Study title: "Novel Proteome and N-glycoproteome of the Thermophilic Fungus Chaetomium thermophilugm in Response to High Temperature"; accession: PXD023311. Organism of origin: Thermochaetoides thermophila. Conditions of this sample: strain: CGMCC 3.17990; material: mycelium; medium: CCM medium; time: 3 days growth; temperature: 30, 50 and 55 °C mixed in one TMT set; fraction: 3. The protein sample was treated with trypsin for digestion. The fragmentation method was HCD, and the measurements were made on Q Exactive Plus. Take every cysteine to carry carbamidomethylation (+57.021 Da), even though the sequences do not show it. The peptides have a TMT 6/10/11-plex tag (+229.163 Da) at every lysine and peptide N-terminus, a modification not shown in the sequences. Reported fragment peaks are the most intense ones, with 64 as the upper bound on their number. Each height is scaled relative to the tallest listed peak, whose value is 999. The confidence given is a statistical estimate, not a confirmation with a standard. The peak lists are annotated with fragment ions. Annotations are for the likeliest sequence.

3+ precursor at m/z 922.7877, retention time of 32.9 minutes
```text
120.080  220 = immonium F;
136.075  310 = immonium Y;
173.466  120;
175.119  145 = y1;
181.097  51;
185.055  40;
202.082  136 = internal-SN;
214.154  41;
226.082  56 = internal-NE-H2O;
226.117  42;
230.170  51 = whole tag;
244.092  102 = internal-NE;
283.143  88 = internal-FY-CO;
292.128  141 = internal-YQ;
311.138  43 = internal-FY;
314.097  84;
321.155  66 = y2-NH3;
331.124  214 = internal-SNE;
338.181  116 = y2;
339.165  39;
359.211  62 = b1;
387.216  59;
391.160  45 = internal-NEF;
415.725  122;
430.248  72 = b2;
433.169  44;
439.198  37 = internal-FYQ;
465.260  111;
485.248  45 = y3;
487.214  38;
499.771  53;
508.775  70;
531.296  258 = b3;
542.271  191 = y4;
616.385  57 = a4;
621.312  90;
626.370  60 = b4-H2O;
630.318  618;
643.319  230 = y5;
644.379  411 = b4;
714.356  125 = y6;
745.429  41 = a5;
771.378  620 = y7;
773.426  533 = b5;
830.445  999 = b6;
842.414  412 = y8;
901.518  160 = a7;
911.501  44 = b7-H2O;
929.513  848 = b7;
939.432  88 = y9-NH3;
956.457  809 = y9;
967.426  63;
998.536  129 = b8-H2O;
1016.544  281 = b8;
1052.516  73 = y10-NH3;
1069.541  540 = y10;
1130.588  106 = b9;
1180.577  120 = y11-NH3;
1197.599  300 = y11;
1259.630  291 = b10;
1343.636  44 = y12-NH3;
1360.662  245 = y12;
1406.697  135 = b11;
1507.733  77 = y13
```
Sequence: EATIEGVSNEFYQLNAGATGFYR
Reliability: 0.99
Modified residues: only the fixed ones; Calculated mass: 2765.3500 Da; Error: -3.1 ppm; Cleavages seen: 22 of 22; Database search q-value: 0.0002; Source protein: Aminopeptidase (CTHT_0020550, G0S3C8); Protein positions: 527-549; Observed mass: 2765.341 Da